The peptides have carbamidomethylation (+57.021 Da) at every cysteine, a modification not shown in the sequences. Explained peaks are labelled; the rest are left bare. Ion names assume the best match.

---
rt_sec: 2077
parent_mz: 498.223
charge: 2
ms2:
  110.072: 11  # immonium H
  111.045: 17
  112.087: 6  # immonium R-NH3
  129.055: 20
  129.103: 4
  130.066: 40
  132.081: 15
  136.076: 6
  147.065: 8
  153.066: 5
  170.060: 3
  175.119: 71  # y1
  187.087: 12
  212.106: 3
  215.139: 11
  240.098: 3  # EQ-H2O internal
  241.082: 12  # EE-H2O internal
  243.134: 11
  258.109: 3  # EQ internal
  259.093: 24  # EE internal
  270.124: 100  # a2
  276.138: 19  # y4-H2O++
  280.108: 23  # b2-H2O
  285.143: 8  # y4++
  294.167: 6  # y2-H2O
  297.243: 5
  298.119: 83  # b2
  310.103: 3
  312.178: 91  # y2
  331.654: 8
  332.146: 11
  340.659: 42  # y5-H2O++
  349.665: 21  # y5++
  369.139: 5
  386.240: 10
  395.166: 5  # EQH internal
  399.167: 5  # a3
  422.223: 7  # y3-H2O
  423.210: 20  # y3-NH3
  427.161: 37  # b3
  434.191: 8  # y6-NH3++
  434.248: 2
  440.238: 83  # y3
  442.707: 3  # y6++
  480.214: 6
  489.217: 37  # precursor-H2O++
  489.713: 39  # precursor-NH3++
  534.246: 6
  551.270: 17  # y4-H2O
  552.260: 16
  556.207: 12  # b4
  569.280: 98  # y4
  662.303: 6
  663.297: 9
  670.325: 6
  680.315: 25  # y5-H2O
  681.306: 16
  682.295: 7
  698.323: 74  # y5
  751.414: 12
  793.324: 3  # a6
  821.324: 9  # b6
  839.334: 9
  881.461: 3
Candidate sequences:
1. (-17.03)-QWEEQHR (prob. 99%)
Mods: cyclisation to pyroglutamate on the N-terminus | Formula: C43H58N14O14 | Matched intensity: 77% | Cleavages seen: 6 of 6 | Protein's organism: Homo sapiens | Observed mass: 994.431 Da | Order not shown by the fragments: none

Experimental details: The biological source of the sample is Homo sapiens. The digestion used trypsin. Spectra were acquired by HCD fragmentation.